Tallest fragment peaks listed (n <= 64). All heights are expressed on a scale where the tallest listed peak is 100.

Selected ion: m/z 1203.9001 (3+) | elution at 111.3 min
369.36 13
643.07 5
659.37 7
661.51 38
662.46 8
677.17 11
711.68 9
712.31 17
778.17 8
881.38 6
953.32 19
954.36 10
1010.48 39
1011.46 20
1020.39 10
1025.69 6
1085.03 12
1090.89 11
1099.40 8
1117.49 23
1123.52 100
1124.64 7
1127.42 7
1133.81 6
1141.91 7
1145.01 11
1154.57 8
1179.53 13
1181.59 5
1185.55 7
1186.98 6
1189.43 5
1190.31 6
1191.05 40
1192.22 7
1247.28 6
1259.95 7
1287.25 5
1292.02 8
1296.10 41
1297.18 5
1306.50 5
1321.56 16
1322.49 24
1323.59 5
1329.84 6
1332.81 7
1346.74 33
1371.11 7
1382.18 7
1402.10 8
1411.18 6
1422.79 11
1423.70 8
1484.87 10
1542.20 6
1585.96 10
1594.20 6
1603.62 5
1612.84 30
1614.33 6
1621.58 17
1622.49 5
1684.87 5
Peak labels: 369.36 [y3], 643.07 [b6], 661.51 [y13++], 881.38 [y17++], 953.32 [y9], 954.36 [y9 iso1], 1010.48 [y10], 1011.46 [y10 iso1], 1020.39 [b9], 1090.89 [y30+++ or y31-H3PO4+++], 1099.40 [b10-H2O], 1117.49 [b10], 1123.52 [y11], 1124.64 [y11 iso1], 1145.01 [b20++ or b21-H3PO4++], 1181.59 [y22-H2O++], 1191.05 [y22++], 1292.02 [b23-H2O++ or b23-NH3++], 1296.10 [y24++], 1321.56 [y13], 1402.10 [y26-NH3++ or y26-H2O++], 1422.79 [y14], 1423.70 [y14 iso1], 1585.96 [b29++], 1621.58 [b30++]
Possible peptides:
  [Acetyl]-AEPTSDFETPIGWHAS[Phospho]PELTPTLGPLSDTAPPR - 98%
Chemical formula: C158H238N39O56P
Calculated mass: 3608.6712 Da
Precursor mass error: +2.0 ppm
Bonds covered: 12 of 32
From protein: FMR1-interacting protein NUFIP1 (NUFIP1, Q9UHK0)
Organism: Homo sapiens
Measured neutral mass: 3608.678 Da
Order not fixed by the main ion series: A1-D6, F7-T9, G12-S16, P17-L19, P21-T22, P25-T29, P31-R33

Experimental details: The specimen is from Homo sapiens. The sample: strain: HEK293T; material: cells; extract: phosphopeptide enrichment (Fe-NTA); fraction: 5. Cleavage enzyme: trypsin. Run on Orbitrap Fusion Lumos, fragmented with CID. The fragment scans are low resolution (about ±0.5 m/z).